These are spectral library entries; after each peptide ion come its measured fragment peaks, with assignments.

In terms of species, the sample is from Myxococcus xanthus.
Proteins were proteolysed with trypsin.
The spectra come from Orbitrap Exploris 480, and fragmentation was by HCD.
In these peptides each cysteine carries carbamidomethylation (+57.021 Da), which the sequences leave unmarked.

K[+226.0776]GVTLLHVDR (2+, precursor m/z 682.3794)
310.159 100%
526.274 67% <y4+>
853.490 55% <y7+>
511.271 45% <b3+>
639.359 36% <y5+>
1009.583 32% <y9+>
389.215 30% <y3+>
673.856 30%
952.560 28% <y8+>
290.146 25% <y2+>
412.202 23% <b2+>
752.444 20% <y6+>
1123.532 20%
938.452 19%
673.375 17% <prec-H2O++>
975.545 15% <b7+>
294.181 14%
339.167 13%
390.207 12%
594.307 12% <b4-H2O+>
838.486 10% <b6+>
1189.638 10% <b9+>
994.545 8%
1074.615 7% <b8+>
725.405 7% <b5+>
881.426 7%
707.394 6% <b5-H2O+>
483.277 6% <a3+>
993.545 6%
895.483 6%
261.161 6%
1047.444 6%
620.322 6%
894.479 6%
423.225 6%
570.293 6%
612.321 6% <b4+>
317.219 5%
257.126 5%
327.185 5% <a1+>
493.261 5% <b3-H2O+>
697.406 5% <a5+>
825.433 5%
665.345 5%
874.468 4%
1227.609 4%
793.931 4%
1048.470 4%
824.411 4%
945.505 4%
1226.609 4%
405.213 4%
947.551 4% <a7+>
820.473 4% <b6-H2O+>
371.215 4%
342.214 4%
384.206 4% <a2+>
358.152 4%
810.485 4%
402.282 4%
251.150 3% <internal LH>
513.269 3%
583.318 3%
312.157 3%
873.972 3%
1006.525 3%
918.511 3%
583.654 3%
819.349 3%
520.624 3%
652.353 3%
410.205 3%
1170.594 3%
467.227 3%
917.489 3%
803.435 3%
835.467 3%
582.983 3%
935.508 3%
363.180 3%
836.452 3%
810.892 3%
605.308 3%
679.392 3%
338.184 3%
992.557 3% <y9-NH3+>
524.240 3%
744.391 2%
1169.575 2%
576.271 2%
258.126 2%
777.893 2%
509.264 2%
488.283 2%
767.391 2%
356.195 2%
847.488 2%
825.948 2%
529.626 2%
680.383 2%
Match confidence: 90%

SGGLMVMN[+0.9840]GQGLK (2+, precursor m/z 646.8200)
748.365 100% <y7+>
847.434 69% <y8+>
539.264 66%
978.474 64% <y9+>
617.324 52% <y6+>
287.171 41% <a4+>
315.166 38% <b4+>
1077.524 36%
866.426 27%
402.180 26%
272.070 25%
446.206 22% <b5+>
292.133 22%
420.190 21%
618.318 20%
502.300 19% <y5+>
355.234 19%
719.359 18%
1178.595 18%
370.209 17%
530.751 15%
775.442 15%
403.164 14% <internal VMN[+0.9840]G>
992.531 13%
418.212 12% <a5+>
353.182 11%
991.536 11%
963.469 11%
662.373 11%
661.367 11%
428.194 10% <b5-H2O+>
545.275 9% <b6+>
297.155 9% <b4-H2O+>
517.286 9%
774.443 9%
289.096 9%
359.170 8%
515.262 8%
317.218 8% <y3+>
878.443 6%
1177.594 6%
637.820 6% <prec-H2O++>
482.243 6%
629.314 6%
500.256 6%
964.454 6%
489.261 6%
333.121 5%
527.260 5% <b6-H2O+>
637.324 5%
369.211 5%
374.239 5%
720.351 5%
905.498 5%
904.494 5%
533.272 5%
530.254 5%
302.153 5% <internal GLM>
372.259 5%
628.325 5%
990.514 5%
274.122 5%
849.421 5%
1121.575 5%
704.286 5%
891.457 5%
260.196 4% <y2+>
660.360 4%
270.143 4%
799.878 4%
325.186 4%
1020.501 4%
960.455 4%
300.156 4%
575.337 4%
818.328 4%
401.182 4%
600.301 4% <y6-NH3+>
619.312 4%
254.150 4%
876.422 3%
301.154 3%
611.302 3%
932.420 3%
415.193 3%
731.337 3% <y7-NH3+>
730.351 3%
1091.554 3% <y10+>
599.309 3%
414.238 3%
903.455 3%
738.362 3%
773.447 3%
829.416 3%
461.249 3%
890.455 3%
312.155 3%
272.171 3%
879.429 3%
583.289 3%
Match confidence: 99%

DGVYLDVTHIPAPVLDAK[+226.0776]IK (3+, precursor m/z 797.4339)
1277.729 100% <y10+>
272.124 75% <b3+>
913.517 57% <y6+>
555.324 53% <y8++>
1113.558 49% <b10+>
800.432 48% <y5+>
988.494 44%
938.454 41%
1109.635 41% <y8+>
1281.651 37% <b12+>
1060.092 33% <y17++>
842.442 33%
987.990 32%
566.293 31%
1000.474 30% <b9+>
999.478 30%
500.239 28%
679.377 27%
685.413 25% <y4+>
888.924 25%
310.159 25%
542.787 23%
331.197 23%
824.405 23%
1112.553 22%
1037.535 19%
1012.586 16% <y7+>
847.448 16%
435.191 16% <b4+>
548.279 15% <b5+>
906.457 15%
978.549 15% <y16++>
614.370 15% <y3+>
1029.518 14%
1010.532 14%
556.781 14%
922.009 14% <y15++>
401.166 14%
613.334 13%
815.469 13%
729.359 13%
453.208 12% <internal DVTH>
944.506 12%
344.144 12%
1211.650 12%
1095.547 12% <b10-H2O+>
1006.520 12%
1075.552 11%
982.471 11% <b9-H2O+>
955.991 11%
880.426 11%
712.399 11%
788.885 10%
976.824 10%
979.538 10%
785.501 10%
626.309 9%
520.285 9%
639.372 9% <y10++>
1077.551 9%
847.770 8%
792.405 8%
1212.629 8%
432.210 8%
1280.714 7%
929.472 7%
606.316 7%
352.197 7% <internal THI>
1013.564 7%
538.299 7%
1180.669 7% <y9+>
302.099 7%
278.154 7%
643.320 7%
1076.540 7%
654.330 7% <internal LDAK[+226.0776]>
856.926 7%
1005.523 7%
392.183 7% <internal YLD>
734.381 7%
783.398 7% <y5-NH3+>
972.488 7%
1390.812 7% <y11+>
739.388 7% <b14++>
924.141 7%
814.434 6%
802.421 6%
945.491 6%
541.249 6%
441.202 6%
942.468 6%
1206.639 6%
310.212 6% <internal PVL>
260.197 6% <y2+>
711.361 6%
793.399 6%
896.463 6%
905.475 6%
472.238 6%
715.864 6%
Match confidence: 90%